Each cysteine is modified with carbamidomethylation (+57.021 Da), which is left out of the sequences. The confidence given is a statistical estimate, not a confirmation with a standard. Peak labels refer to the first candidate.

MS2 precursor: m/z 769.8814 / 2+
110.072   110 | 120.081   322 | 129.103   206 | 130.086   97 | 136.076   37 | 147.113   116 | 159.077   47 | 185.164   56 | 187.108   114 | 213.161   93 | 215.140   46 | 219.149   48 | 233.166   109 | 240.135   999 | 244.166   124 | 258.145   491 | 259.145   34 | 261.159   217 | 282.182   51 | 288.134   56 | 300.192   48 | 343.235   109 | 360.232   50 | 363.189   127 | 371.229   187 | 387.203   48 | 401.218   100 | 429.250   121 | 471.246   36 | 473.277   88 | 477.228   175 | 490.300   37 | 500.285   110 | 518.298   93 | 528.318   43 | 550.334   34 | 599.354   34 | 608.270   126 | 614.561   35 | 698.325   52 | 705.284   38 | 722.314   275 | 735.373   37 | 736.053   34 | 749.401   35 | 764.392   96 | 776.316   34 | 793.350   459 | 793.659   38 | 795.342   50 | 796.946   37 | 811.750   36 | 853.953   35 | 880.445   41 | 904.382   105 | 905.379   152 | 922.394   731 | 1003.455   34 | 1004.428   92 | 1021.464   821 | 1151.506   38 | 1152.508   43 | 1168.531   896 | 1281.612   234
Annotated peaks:
147.113: y1 +K
363.189: y3 +SE
477.228: y4 +N
608.270: y5 +M
722.314: y6 +N
793.350: y7 +A
922.394: y8 +E
1021.464: y9 +V
1168.531: y10 +F
1281.612: y11 +L
159.077: b2 +AS
258.145: b3 +V
371.229: b4 +L
518.298: b5 +F
129.103: y1-H2O
130.086: y1-NH3
705.284: y6-NH3
776.316: y7-NH3
904.382: y8-H2O
905.379: y8-NH3
1003.455: y9-H2O
1004.428: y9-NH3
1151.506: y10-NH3
240.135: b3-H2O
500.285: b5-H2O
599.354: b6-H2O
343.235: a4
490.300: a5
185.164: internal-VL-CO
187.108: internal-SV
213.161: internal-VL
233.166: internal-LF-CO
261.159: internal-LF
282.182: internal-SVL-H2O
300.192: internal-SVL
120.081: F immonium
1152.508: y10-NH3 iso1
Leading candidate: ASVLFVEANMNSEK
P(correct): 99%
Alternatives: none in contention
Elemental formula: C66H107N17O23S; Calculated mass: 1537.7446 Da; Precursor error: +2.3 ppm; Explained intensity: 84%; Backbone bonds with an ion: 11 of 13; From protein: PWWP domain-containing DNA repair factor 3B (PWWP3B, Q5H9M0); Protein's organism: Homo sapiens; Neutral mass: 1537.748 Da; Residues whose order the peaks leave open: A1-S2, S12-E13

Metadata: Biological source: Homo sapiens. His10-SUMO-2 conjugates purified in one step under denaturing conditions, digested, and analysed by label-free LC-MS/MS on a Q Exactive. The sample: strain: U2OS; treatment: untreated; time: 0 h; extract: His10-SUMO-2 conjugate purification (denaturing). Proteins were subjected to digestion with trypsin. MS2 fragmentation method: HCD.